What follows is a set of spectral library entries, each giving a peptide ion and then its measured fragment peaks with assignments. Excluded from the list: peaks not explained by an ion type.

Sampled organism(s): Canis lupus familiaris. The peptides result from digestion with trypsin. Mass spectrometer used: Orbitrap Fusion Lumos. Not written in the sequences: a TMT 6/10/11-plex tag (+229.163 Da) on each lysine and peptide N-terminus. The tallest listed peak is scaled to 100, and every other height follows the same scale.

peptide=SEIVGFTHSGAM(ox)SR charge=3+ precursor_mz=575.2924
[110.071, 58.1] <immonium H>
[120.080, 31.4] <immonium F>
[158.092, 4.7] <y1-17>
[175.119, 13.0] <y1>
[211.119, 6.0] <internal TH-28>
[225.098, 9.8] <internal HS>
[230.170, 35.8] <tag ion>
[239.113, 10.0] <internal TH>
[245.124, 6.8] <y2-17>
[317.202, 7.2] <b1>
[349.173, 13.3] <y7-64^2>
[372.166, 9.5] <y7-18^2>
[381.172, 9.6] <y7^2>
[416.224, 5.2] <y4-64>
[418.251, 5.2] <a2>
[446.245, 46.4] <b2>
[473.247, 28.6] <y5-64>
[531.333, 16.4] <a3>
[537.245, 18.1] <y5>
[559.330, 69.8] <b3>
[560.279, 87.4] <y6-64>
[624.278, 37.9] <y6>
[630.403, 5.2] <a4>
[658.344, 6.1] <b11^2>
[658.398, 34.7] <b4>
[697.339, 37.0] <y7-64>
[715.419, 100.0] <b5>
[761.336, 10.1] <y7>
[798.386, 12.1] <y8-64>
[834.493, 26.5] <a6>
[862.487, 38.5] <b6>
[945.524, 20.3] <b7-18>
[963.536, 28.3] <b7>
[1002.478, 11.9] <y10-64>
How sure: confident

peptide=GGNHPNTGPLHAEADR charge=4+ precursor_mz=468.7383
[110.071, 100.0] <immonium H>
[158.093, 8.8] <y1-17>
[173.092, 5.4] <internal AE-28>
[175.119, 36.7] <y1>
[201.086, 7.0] <internal AE>
[209.104, 7.1] <internal HA>
[212.102, 13.6] <internal PN>
[230.170, 29.5] <tag ion>
[273.119, 10.1] <y2-17>
[344.213, 14.2] <b2>
[349.664, 11.1] <y6^2>
[361.183, 18.3] <y3>
[403.708, 14.2] <b6^2>
[430.261, 23.9] <a3>
[458.256, 64.5] <b3>
[482.743, 27.7] <b8^2>
[490.225, 21.4] <y4>
[531.269, 9.0] <b9^2>
[561.263, 52.6] <y5>
[567.321, 50.1] <a4>
[595.316, 42.5] <b4>
[698.323, 31.4] <y6>
[907.462, 7.3] <b7>
[908.458, 8.0] <y8>
[946.472, 20.2] <b8-18>
[965.483, 9.1] <y9>
[1174.621, 9.6] <b10>
How sure: confident

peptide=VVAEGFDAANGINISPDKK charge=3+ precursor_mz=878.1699
[120.081, 18.6] <immonium F>
[228.134, 11.1] <internal IN>
[230.170, 100.0] <tag ion>
[301.243, 17.1] <a1>
[329.238, 42.1] <b1>
[367.272, 13.5] <y2^2>
[376.276, 18.1] <y1>
[428.308, 28.6] <b2>
[473.308, 15.2] <y4^2>
[499.345, 17.4] <b3>
[516.830, 23.3] <y5^2>
[628.385, 40.3] <b4>
[630.394, 13.3] <y7^2>
[685.408, 37.5] <b5>
[733.535, 34.8] <y2>
[772.472, 17.4] <y10^2>
[832.474, 25.9] <b6>
[872.490, 14.2] <prec-17^3>
[945.615, 50.0] <y4>
[947.506, 62.0] <b7>
[1018.547, 14.8] <b8>
[1032.643, 35.5] <y5>
[1089.574, 24.5] <b9>
[1259.774, 23.4] <y7>
[1260.641, 23.6] <b11>
How sure: confident

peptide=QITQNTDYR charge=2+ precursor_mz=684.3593
[136.076, 10.7] <immonium Y>
[158.092, 4.3] <y1-17>
[175.119, 12.8] <y1>
[230.170, 20.9] <tag ion>
[321.156, 8.5] <y2-17>
[330.234, 9.1] <a1>
[338.182, 100.0] <y2>
[358.229, 34.4] <b1>
[436.181, 2.0] <y3-17>
[443.318, 4.3] <a2>
[471.314, 16.0] <b2>
[554.259, 2.1] <y4>
[572.362, 8.6] <b3>
[651.270, 2.5] <y5-17>
[700.421, 10.0] <b4>
[796.359, 2.9] <y6>
[814.460, 6.1] <b5>
[897.411, 6.5] <y7>
[915.511, 3.5] <b6>
[1010.494, 11.3] <y8>
[1012.531, 2.2] <b7-18>
[1013.511, 4.3] <b7-17>
[1030.541, 34.1] <b7>
How sure: confident

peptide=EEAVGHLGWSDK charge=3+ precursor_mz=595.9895
[110.071, 37.9] <immonium H>
[159.092, 4.4] <immonium W>
[167.092, 9.1] <internal GH-28>
[195.088, 2.4] <internal GH>
[223.155, 1.5] <internal HL-28>
[230.170, 18.7] <tag ion>
[244.108, 1.9] <internal GW>
[251.150, 1.9] <internal HL>
[308.173, 1.4] <internal GHL>
[331.216, 1.1] <a1>
[359.213, 3.3] <b1>
[376.276, 24.2] <y1>
[460.262, 2.3] <a2>
[474.263, 1.3] <b7-18^2>
[488.256, 10.7] <b2>
[491.303, 10.0] <y2>
[511.778, 8.8] <b8^2>
[531.298, 3.9] <a3>
[559.293, 24.7] <b3>
[578.335, 33.2] <y3>
[589.986, 1.3] <prec-18^3>
[630.367, 5.2] <a4>
[658.362, 25.1] <b4>
[687.389, 1.5] <a5>
[715.384, 100.0] <b5>
[764.414, 14.5] <y4>
[803.430, 1.8] <y5-18>
[821.437, 50.0] <y5>
[824.447, 39.0] <a6>
[852.442, 41.3] <b6>
[934.522, 14.7] <y6>
[965.526, 2.7] <b7>
[1190.621, 2.2] <b9-18>
[1427.756, 3.6] <y11>
How sure: confident

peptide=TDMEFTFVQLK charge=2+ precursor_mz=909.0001
[230.170, 100.0] <tag ion>
[376.275, 77.1] <y1>
[446.244, 70.5] <b2>
[489.360, 46.9] <y2>
[577.285, 22.0] <b3>
[617.419, 27.1] <y3>
[678.332, 20.4] <a4>
[706.328, 55.3] <b4>
[716.487, 22.2] <y4>
[853.397, 33.1] <b5>
[863.554, 24.8] <y5>
[936.432, 16.2] <b6-18>
[954.447, 34.0] <b6>
[964.609, 13.7] <y6>
[1083.506, 20.7] <b7-18>
[1101.515, 37.2] <b7>
[1111.672, 17.4] <y7>
[1172.580, 13.4] <a8>
[1200.578, 45.0] <b8>
[1328.645, 34.3] <b9>
How sure: confident